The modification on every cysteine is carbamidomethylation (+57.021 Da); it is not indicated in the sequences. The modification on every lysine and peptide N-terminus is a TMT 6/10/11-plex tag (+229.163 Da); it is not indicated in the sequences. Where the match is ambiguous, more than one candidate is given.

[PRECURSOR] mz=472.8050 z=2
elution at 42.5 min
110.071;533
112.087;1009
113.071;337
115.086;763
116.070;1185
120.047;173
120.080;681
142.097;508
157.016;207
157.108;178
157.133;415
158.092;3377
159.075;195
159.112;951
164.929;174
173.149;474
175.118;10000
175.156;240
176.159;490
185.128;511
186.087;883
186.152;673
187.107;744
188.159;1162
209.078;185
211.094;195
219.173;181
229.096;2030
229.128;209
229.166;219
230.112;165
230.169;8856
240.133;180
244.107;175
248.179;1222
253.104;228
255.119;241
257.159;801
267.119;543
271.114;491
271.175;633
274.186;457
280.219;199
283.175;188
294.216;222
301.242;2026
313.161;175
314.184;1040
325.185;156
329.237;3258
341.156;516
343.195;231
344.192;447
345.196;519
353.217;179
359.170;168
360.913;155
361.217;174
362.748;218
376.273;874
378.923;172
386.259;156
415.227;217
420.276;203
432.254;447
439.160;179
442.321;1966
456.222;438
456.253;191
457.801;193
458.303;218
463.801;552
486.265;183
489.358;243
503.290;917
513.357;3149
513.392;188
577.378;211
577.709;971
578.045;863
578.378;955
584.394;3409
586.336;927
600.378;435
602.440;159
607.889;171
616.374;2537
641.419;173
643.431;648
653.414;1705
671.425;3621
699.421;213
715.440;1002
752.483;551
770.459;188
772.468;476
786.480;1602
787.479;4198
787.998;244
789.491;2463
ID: VLAASVR (0.99)
Modified residues: only the fixed ones | Elemental formula: C39[13C]4H78N11[15N]O11 | Calculated monoisotopic mass: 943.6018 Da | Matched intensity: 59% | Protein match: Zinc finger protein 787 (Znf787, Q8BIF9) | Location: 212-218 | Residues the ladder does not order: none
Ion assignments: y(1) (175.12), y(2) (274.19), y(3) (361.22), y(4) (432.25), y(5) (503.29), y(6) (616.37), b(1) (329.24), b(2) (442.32), b(3) (513.36), b(4) (584.39), b(5) (671.43), y(1)-H2O (157.11), y(1)-NH3 (158.09), y(2)-NH3 (257.16), y(3)-NH3 (344.19), y(4)-NH3 (415.23), y(5)-NH3 (486.27), b(5)-H2O (653.41), b(6)-H2O (752.48), a(1) (301.24), a(5) (643.43), precursor-H2O²⁺ (463.80), internal LA-CO (157.13), internal AS (159.08), internal SV-CO (159.11), internal LA (185.13), internal SV (187.11), internal AAS (230.11), internal LAAS (343.20), immonium R-NH3 (112.09), cleaved tag (230.17)

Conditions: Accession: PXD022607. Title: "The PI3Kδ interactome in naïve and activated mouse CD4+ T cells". Species sampled: Mus musculus. Experimental condition: material: CD4+ T cell blasts; extract: streptavidin affinity purification; mixed: p110δ-AviTag vs control pull-down, unstimulated vs TCR-stimulated. The digestion used trypsin. Spectra from Q Exactive Plus, fragmentation method HCD.